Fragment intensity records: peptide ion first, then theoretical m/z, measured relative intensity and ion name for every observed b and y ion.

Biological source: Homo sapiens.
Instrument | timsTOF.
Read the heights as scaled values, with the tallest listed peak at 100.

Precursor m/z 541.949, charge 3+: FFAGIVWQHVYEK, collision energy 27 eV
'276.155' '32' (y2)
'423.203' '47' (b4)
'439.219' '65' (y3)
'495.246' '94' (y7²⁺)
'538.287' '85' (y4)
'544.780' '100' (y8²⁺)
'629.833' '27' (y10²⁺)
'665.351' '81' (y11²⁺)
'675.346' '69' (y5)
'738.885' '72' (y12²⁺)
'989.484' '51' (y7)

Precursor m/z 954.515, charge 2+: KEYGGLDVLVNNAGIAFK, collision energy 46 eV
'365.218' '49' (y3)
'421.208' '45' (b3)
'535.251' '100' (b5)
'535.324' '24' (y5)
'648.335' '40' (b6)
'720.404' '70' (y7)
'763.362' '56' (b7)
'862.430' '45' (b8)
'975.515' '67' (b9)
'1074.583' '29' (b10)

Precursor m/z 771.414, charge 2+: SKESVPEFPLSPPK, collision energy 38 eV
'341.218' '46' (y3)
'345.177' '40' (b3)
'432.209' '50' (b4)
'531.277' '100' (b5)
'638.387' '52' (y6)
'757.373' '24' (b7)
'785.456' '50' (y7)
'904.441' '7' (b8)
'914.498' '22' (y8)
'1001.494' '41' (b9)
'1011.551' '77' (y9)
'1114.578' '15' (b10)
'1197.651' '54' (y11)
'1326.694' '22' (y12)

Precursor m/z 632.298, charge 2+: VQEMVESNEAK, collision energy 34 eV
'228.134' '42' (b2)
'347.193' '76' (y3)
'357.177' '46' (b3)
'461.235' '59' (y4)
'488.217' '30' (b4)
'548.267' '41' (y5)
'677.310' '100' (y6)
'716.328' '12' (b6)
'776.378' '65' (y7)
'907.419' '29' (y8)
'1036.462' '59' (y9)
'1164.520' '29' (y10)

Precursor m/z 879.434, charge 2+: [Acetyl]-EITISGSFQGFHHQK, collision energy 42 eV
'275.171' '85' (y2)
'499.276' '100' (b4)
'586.308' '37' (b5)
'643.330' '85' (b6)
'881.438' '96' (y7)
'1115.538' '73' (y9)
'1259.592' '56' (y11)

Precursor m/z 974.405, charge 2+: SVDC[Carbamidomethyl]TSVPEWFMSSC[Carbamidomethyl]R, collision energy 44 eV
'302.135' '100' (b3)
'422.182' '75' (y3)
'462.165' '100' (b4)
'509.214' '48' (y4)
'563.213' '26' (b5)
'640.254' '67' (y5)
'650.245' '45' (b6)
'749.313' '70' (b7)
'787.323' '26' (y6)
'973.402' '37' (y7)
'975.409' '42' (b9)
'1199.497' '50' (y9)
'1385.598' '87' (y11)
'1486.645' '11' (y12)

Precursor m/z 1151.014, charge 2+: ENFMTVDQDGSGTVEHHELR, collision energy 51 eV
'691.363' '17' (y5)
'837.345' '9' (b7)
'1020.522' '100' (y8)
'1077.544' '67' (y9)
'1221.597' '18' (y11)

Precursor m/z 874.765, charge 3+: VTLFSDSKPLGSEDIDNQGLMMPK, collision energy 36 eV
'244.166' '34' (y2)
'314.207' '23' (b3)
'375.206' '35' (y3)
'459.730' '31' (y8²⁺)
'461.276' '35' (b4)
'506.247' '50' (y4)
'548.308' '36' (b5)
'663.335' '30' (b6)
'676.352' '44' (y6)
'681.351' '45' (b13²⁺)
'738.864' '58' (b14²⁺)
'750.367' '5' (b7)
'767.847' '36' (y14²⁺)
'795.406' '24' (b15²⁺)
'804.411' '32' (y7)
'824.389' '34' (y15²⁺)
'852.920' '33' (b16²⁺)
'872.916' '31' (y16²⁺)
'878.462' '24' (b8)
'918.454' '16' (y8)
'936.963' '29' (y17²⁺)
'973.971' '41' (b18²⁺)
'980.479' '12' (y18²⁺)
'1033.480' '27' (y9)
'1059.023' '10' (b20²⁺)
'1081.509' '100' (y20²⁺)
'1088.599' '12' (b10)
'1124.544' '49' (b21²⁺)
'1146.565' '32' (y10)
'1155.043' '23' (y21²⁺)
'1190.064' '28' (b22²⁺)
'1211.585' '26' (y22²⁺)
'1232.652' '34' (b12)
'1261.592' '16' (y11)
'1262.109' '28' (y23²⁺)
'1390.634' '17' (y12)
'1476.722' '12' (b14)